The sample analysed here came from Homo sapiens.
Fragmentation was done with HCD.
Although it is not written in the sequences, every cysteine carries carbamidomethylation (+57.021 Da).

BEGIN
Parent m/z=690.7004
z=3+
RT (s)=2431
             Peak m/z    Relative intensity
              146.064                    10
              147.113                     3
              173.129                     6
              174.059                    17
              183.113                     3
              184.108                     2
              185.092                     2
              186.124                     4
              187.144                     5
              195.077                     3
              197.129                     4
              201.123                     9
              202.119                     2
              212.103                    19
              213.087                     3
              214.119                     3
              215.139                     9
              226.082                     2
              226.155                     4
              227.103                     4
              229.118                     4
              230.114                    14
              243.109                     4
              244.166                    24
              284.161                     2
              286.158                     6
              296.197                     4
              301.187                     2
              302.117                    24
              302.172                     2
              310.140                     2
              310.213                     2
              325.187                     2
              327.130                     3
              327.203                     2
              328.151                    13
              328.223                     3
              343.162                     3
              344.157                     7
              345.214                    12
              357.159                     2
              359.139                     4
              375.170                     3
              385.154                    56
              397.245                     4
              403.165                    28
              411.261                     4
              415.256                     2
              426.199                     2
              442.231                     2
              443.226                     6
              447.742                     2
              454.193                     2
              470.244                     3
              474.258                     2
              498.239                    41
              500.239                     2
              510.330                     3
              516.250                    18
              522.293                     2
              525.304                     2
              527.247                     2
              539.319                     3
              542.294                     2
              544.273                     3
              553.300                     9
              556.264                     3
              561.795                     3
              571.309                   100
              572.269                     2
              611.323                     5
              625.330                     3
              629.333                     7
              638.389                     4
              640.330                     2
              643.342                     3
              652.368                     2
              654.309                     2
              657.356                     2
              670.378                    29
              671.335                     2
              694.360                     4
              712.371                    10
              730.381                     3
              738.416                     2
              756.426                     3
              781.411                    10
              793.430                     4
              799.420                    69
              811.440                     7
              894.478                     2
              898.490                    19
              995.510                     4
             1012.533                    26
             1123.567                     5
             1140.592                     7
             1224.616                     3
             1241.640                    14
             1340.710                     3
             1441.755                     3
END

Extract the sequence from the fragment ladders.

Precursor m/z = 690.7004, charge = 3+, neutral mass = 2069.079 Da.

The y series is read from the C-terminus and starts from water plus a proton (19.018):
y1 147.113: +128.095 = K
y2 244.166: +97.053 = P
y3 345.214: +101.048 = T
y4 474.258: +129.044 = E
y5 571.309: +97.051 = P
y6 670.378: +99.069 = V
y7 799.420: +129.042 = E
y8 898.490: +99.070 = V
y9 1012.533: +114.043 = N
y10 1140.592: +128.059 = Q
y11 1241.640: +101.048 = T
y12 1340.710: +99.070 = V
y13 1441.755: +101.045 = T
End of the y ladder to MH+: 628.33 = a stretch of undetermined residues

Beginning at a proton (1.007), read the b ions from the N-terminus:
b1 174.059: +173.052 = M with the terminal +42.01
b2 302.117: +128.058 = Q
b3 403.165: +101.048 = T
b4 516.250: +113.085 = L/I
b5 629.333: +113.083 = L/I
b6 730.381: +101.048 = T

(ac)-MQTLLTVTQNVEVPETPK matches; calculated mass 2069.071 Da. The steps do not tell L from I, so the letters chosen there are not shown by the ladders.

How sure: very strong, 99%
Assigned peaks:
* 571.309 = y5
* 799.420 = y7
* 385.154 = b3-H2O
* 498.239 = b4-H2O
* 670.378 = y6
* 403.165 = b3
* 1012.533 = y9
* 302.117 = b2
* 244.166 = y2
* 898.490 = y8
* 212.103 = internal QT-H2O
* 516.250 = b4
* 174.059 = b1
* 1241.640 = y11
* 230.114 = internal QT
* 328.151 = internal PET
* 345.214 = y3
* 146.064 = a1
* 712.371 = b6-H2O
* 781.411 = y7-H2O
* 553.300 = y5-H2O
* 201.123 = internal TV
* 215.139 = internal TL
* 811.440 = b7-H2O
* 344.157 = internal TQN
* 629.333 = b5
* 1140.592 = y10
* 286.158 = y5²⁺
* 173.129 = internal TV-CO
* 443.226 = internal VTQN
* 187.144 = internal TL-CO
* 1123.567 = y10-NH3
* 611.323 = b5-H2O
* 227.103 = internal PE
* 197.129 = internal VP
* 186.124 = internal NV-CO
* 243.109 = internal QN
* 229.118 = y4-NH3²⁺
* 226.155 = y2-H2O
* 995.510 = y9-NH3
* 1340.710 = y12
* 730.381 = b6
* 561.795 = y10-H2O²⁺
* 214.119 = internal NV
* 328.223 = internal TLL
* 1441.755 = y13
* 183.113 = internal TV-H2O
* 147.113 = y1
* 375.170 = a3
* 343.162 = internal NVE
* 1224.616 = y11-NH3
* 310.213 = internal TLL-H2O
* 202.119 = internal QT-CO
* 284.161 = internal TVT-H2O
* 652.368 = y6-H2O
* 310.140 = internal PET-H2O
* 302.172 = internal TVT
* 474.258 = y4
* 415.256 = internal LTVT
* 327.203 = y3-H2O
* 442.231 = internal NVEV